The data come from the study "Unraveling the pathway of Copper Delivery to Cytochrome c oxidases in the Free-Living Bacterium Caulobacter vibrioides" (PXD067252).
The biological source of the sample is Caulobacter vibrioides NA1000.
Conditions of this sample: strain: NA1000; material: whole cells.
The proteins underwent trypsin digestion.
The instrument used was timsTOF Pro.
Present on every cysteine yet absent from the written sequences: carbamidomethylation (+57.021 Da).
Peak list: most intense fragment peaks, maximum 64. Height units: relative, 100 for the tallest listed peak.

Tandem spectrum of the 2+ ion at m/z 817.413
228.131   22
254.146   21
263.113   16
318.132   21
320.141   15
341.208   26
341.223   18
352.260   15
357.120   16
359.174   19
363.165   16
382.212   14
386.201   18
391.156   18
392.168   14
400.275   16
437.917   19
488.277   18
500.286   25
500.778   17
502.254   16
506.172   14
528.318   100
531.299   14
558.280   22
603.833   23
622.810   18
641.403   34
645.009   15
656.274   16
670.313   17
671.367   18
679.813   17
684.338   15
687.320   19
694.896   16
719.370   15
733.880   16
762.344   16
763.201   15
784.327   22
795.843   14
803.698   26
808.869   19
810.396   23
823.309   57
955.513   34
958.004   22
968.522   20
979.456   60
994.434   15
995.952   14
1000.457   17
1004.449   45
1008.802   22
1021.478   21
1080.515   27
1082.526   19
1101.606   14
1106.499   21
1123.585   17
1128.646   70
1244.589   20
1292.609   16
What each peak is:
- y5, 528.318
- y6, 641.403
- y11, 1128.646
- b5, 506.172
- b8, 823.309
- b11, 1106.499
Candidates:
1. MGGMEGIM(ox)GLLPGVQK	0.90
Modifications: oxidation on M8
Monoisotopic mass: 1632.8038 Da
Explained intensity: 21%
Bonds covered: 4 of 15
Source protein: Signal recognition particle protein (srp, A0A0H3CCF4)
Precursor neutral mass: 1632.811 Da
Stretches of unproven order: M1-E5, G6-M8, G9-L10, P12-K16